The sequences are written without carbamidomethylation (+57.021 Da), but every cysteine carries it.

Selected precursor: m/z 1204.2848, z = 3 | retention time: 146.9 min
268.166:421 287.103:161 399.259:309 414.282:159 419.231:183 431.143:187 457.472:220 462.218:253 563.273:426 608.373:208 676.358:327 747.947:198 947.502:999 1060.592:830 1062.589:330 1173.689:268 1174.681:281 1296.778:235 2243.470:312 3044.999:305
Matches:
1) LTALIESVLTTHQPTWDDCQQLLGTLLTGEEK [0.60]
Observed mass: 3609.833 Da
Ion assignments: 462.218 -> y4, 563.273 -> y5, 676.358 -> y6, 947.502 -> y9, 1060.592 -> y10, 1173.689 -> y11, 399.259 -> b4, 268.166 -> b3-18

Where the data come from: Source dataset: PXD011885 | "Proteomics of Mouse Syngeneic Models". Taxonomy: Mus musculus. Sample details: strain: CT26; tumor type: colorectal cancer; extract: membrane-enriched fraction. Proteolysis was carried out with trypsin. The spectra come from Q Exactive, and fragmentation was by HCD.